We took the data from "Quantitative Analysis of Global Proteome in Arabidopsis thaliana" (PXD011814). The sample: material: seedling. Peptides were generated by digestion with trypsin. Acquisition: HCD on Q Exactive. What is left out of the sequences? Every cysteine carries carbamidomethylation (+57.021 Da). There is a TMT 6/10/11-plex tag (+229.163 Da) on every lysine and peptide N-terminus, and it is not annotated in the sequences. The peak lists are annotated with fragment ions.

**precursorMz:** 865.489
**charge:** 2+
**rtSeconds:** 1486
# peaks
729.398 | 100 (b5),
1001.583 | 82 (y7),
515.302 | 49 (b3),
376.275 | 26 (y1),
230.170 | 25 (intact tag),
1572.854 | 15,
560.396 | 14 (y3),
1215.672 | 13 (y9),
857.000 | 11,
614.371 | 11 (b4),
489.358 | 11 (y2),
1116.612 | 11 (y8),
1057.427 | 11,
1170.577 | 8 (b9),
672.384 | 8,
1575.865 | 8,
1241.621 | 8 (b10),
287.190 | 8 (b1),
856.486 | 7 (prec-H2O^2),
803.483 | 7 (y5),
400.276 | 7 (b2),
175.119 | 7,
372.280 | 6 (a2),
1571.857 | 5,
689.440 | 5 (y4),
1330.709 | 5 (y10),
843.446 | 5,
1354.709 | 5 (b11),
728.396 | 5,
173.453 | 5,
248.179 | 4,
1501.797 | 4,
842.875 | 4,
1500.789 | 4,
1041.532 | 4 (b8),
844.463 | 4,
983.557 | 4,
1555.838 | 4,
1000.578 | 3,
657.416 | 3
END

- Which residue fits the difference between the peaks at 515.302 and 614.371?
  The gap comes to 99.069. The residue that fits is valine (V), residue mass 99.068.

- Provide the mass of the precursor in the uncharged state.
  By the relation M = (m/z − 1.00728) × 2, M is 1728.963 Da.

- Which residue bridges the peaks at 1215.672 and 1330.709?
  A gap of 115.037 fits aspartate (D), residue mass 115.027.

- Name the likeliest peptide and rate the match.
  GLDVDPTNEALK - confident